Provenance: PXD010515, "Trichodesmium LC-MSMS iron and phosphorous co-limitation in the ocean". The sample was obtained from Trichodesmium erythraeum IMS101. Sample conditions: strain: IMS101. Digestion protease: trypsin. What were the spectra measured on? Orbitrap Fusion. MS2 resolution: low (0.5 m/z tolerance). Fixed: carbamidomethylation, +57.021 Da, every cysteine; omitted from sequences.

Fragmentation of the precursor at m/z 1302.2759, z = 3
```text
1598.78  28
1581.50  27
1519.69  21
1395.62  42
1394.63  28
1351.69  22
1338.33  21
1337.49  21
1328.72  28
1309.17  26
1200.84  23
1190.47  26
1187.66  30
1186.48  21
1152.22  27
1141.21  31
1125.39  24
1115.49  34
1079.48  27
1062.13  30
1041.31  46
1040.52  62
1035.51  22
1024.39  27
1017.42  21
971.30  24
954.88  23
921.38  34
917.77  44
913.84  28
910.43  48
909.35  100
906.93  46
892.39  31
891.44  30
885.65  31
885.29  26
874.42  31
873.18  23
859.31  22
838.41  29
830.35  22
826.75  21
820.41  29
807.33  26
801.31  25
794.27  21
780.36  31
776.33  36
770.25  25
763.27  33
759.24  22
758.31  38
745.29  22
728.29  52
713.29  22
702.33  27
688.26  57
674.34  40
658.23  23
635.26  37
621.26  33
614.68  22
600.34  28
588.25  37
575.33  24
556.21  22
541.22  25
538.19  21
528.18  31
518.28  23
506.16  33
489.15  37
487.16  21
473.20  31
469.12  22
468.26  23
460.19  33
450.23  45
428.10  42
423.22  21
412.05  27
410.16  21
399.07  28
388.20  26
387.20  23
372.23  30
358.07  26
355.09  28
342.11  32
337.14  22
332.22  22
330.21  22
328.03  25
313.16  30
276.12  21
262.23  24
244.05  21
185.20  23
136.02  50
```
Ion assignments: Imm-Y 136.02 | b(7)²⁺ 388.20 | y(4) 468.26 | b(9)²⁺ 473.20 | b(11)²⁺ 575.33 | b(6) 674.34 | b(15)²⁺ 763.27 | y(8)-H2O 794.27 | y(9)-H2O 891.44 | y(9) 909.35 | y(9) isotope 910.43 | b(19)²⁺ 913.84 | y(10) 1040.52 | b(22)-H2O²⁺ 1062.13 | y(23)²⁺ 1141.21 | y(24)²⁺ 1190.47 | y(13) or b(13) 1337.49 | y(14) 1394.63
Best match: TKDLESTGLGFMGMGVSGGEEGALWGPSLMPGGTEASYK 90%
Elemental formula: C169H262N42O58S3
Calculated monoisotopic mass: 3903.8005 Da
Precursor mass error: +1.4 ppm
Backbone bonds with an ion: 11 of 38
Species: Trichodesmium erythraeum
Precursor neutral mass: 3903.806 Da